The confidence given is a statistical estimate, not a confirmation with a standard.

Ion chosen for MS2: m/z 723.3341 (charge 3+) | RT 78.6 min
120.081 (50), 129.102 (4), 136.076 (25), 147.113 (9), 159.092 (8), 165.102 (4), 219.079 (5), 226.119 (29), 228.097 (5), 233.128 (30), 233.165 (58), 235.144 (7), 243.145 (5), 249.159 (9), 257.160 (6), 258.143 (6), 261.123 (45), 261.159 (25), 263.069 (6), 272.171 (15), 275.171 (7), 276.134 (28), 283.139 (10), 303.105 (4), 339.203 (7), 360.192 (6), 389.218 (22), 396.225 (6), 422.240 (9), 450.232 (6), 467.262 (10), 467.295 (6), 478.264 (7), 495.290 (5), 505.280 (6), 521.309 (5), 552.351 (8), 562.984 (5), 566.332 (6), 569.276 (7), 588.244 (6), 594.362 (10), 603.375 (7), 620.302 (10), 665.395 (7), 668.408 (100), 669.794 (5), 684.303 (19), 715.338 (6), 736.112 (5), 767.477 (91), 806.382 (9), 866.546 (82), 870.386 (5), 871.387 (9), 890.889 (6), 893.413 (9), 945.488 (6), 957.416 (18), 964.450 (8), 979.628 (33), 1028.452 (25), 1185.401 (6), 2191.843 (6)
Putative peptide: LFQPYVSGTM(+15.99)ASWDM(+15.99)FQK (0.99)
Modified residues: oxidation on M10 and oxidation on M15
Calculated mass: 2166.9754 Da
Precursor mass error: +2.3 ppm
Matched intensity: 35%
Source protein: Uncharacterized protein (THSYN_25800, A0A2K8UEK3)
Position in protein: 50-67
Annotation:
ion	m/z
y1 +K	147.113
y2 +Q	275.171
y3 +F	422.240
y4 +M(+15.99)	569.276
y5 +D	684.303
y6 +W	870.386
y7 +S	957.416
y8 +A	1028.452
y9 2+ +M(+15.99)	588.244
b2 +LF	261.159
b3 +Q	389.218
y1-H2O	129.102
y2-H2O	257.160
y2-NH3	258.143
y4-CH4SO	505.280
y5-CH4SO	620.302
y6-CH4SO	806.382
y7-CH4SO	893.413
y8-CH4SO	964.450
a2	233.165
int PYV	360.192
Imm-F	120.081
Imm-Y	136.076
Imm-W	159.092
Likely also present: IAGPQLVVPVSIPR/2 at m/z 723.45, with y2 272.171, b4 339.203, b5 467.262, y6 668.408, y7 767.477, y8 866.546, y9 979.628

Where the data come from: Organism of origin: Candidatus Thiodictyon syntrophicum str. Cad16. Purple sulfur bacterium str. Cad16T cultures were incubated in dialysis bags in the Lake Cadagno chemocline for three months. Samples were taken during day (light) and night (dark) to compare the proteome by label-free quantitative proteomics. Recorded for this sample: strain: Cad16T; genome: GCA_002813775.1; material: cells from in situ dialysis bag culture; medium: autotrophic Pfennig's medium II; setting: Lake Cadagno chemocline, in situ. For digestion, trypsin was used. The instrument in this experiment was Q Exactive; ions were fragmented by HCD.